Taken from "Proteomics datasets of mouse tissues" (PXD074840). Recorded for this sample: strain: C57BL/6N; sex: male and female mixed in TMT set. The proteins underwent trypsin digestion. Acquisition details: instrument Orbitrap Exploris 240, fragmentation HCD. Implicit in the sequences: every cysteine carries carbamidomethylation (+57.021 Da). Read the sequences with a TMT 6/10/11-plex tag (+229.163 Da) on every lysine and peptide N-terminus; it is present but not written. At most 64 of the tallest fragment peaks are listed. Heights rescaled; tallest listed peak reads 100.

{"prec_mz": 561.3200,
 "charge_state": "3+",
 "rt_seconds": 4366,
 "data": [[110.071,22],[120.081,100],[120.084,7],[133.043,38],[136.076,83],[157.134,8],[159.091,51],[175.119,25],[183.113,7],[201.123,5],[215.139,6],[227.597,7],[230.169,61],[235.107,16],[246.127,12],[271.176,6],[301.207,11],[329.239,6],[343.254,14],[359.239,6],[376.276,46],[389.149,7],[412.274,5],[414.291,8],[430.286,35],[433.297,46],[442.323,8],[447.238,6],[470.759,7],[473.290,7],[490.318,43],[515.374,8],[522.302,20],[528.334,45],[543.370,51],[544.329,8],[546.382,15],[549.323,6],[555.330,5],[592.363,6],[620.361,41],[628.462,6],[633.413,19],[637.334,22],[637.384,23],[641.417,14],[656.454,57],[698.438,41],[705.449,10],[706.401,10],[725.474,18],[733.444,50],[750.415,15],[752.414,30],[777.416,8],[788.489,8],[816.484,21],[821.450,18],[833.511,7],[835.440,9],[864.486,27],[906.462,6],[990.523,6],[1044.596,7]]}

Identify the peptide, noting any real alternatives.
ALNLGYALDYALR
Estimated probability: 0.99

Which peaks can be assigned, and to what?
175.119 y1, 359.239 y3, 522.302 y4, 637.334 y5, 750.415 y6, 821.450 y7, 301.207 b1, 414.291 b2, 528.334 b3, 641.417 b4, 698.438 b5, 271.176 y2-NH3, 136.076 Imm-Y, 230.169 whole tag

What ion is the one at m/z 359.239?
m/z 359.239 is identified as y3, representing the last 3 residues (ALR), charge 1+.

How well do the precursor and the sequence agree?
Theoretical m/z 561.3207; mass error -1.2 ppm.

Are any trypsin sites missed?
It has none.